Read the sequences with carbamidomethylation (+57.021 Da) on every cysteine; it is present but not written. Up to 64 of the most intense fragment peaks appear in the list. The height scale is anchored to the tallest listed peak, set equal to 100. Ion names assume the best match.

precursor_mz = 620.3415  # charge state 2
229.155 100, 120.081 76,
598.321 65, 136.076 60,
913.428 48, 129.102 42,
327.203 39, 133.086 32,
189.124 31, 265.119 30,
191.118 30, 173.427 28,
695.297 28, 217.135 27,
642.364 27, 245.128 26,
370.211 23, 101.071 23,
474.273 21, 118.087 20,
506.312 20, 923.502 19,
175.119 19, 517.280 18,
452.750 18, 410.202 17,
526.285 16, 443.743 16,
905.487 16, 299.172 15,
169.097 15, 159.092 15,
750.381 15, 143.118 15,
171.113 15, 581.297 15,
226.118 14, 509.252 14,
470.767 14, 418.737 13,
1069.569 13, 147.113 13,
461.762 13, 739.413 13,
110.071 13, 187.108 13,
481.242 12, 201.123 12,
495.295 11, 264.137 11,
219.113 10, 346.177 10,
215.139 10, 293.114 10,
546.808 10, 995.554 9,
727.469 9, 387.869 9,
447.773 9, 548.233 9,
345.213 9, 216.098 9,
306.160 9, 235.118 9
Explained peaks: Imm-Q at 101.071, y1 at 118.087, Imm-F at 120.081, y2-H2O at 171.113, y2 at 189.124, a2 at 217.135, b2 at 245.128, y3-H2O at 299.172, internal PTK at 327.203, b3 at 346.177, b7^2 at 370.211, internal PPSQ at 410.202, b8^2 at 418.737, b4 at 474.273, internal PPSQA at 481.242, internal PTKPA at 495.295, b10-H2O^2 at 517.280, b10^2 at 526.285, y11^2 at 546.808, y6-NH3 at 581.297, y6 at 598.321, b6 at 642.364, b7 at 739.413, b9-H2O at 905.487, b9 at 923.502, y10 at 995.554
Likeliest peptide: FPTKPAPPSQAV
Est. probability: 99%
Could also be: none close
PTMs: none
Elemental formula: C58H90N14O16
Mass error: +2.0 ppm
Bonds covered: 10 of 11
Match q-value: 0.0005
Protein match: RGG repeats nuclear RNA binding protein C (RGGC, Q9LVT8)
Precursor neutral mass: 1238.668 Da

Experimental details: Origin (species): Arabidopsis thaliana. Sample conditions: strain: T87 cell line; material: cultured cells; genotype: stably expressing 3xFLAG-10xHis-NRPE1 and GFP; extract: anti-FLAG affinity purified Pol V complex; medium: JPL3 medium. Digestion protease: trypsin. Mass spectrometer: Q Exactive. Fragmentation method: HCD.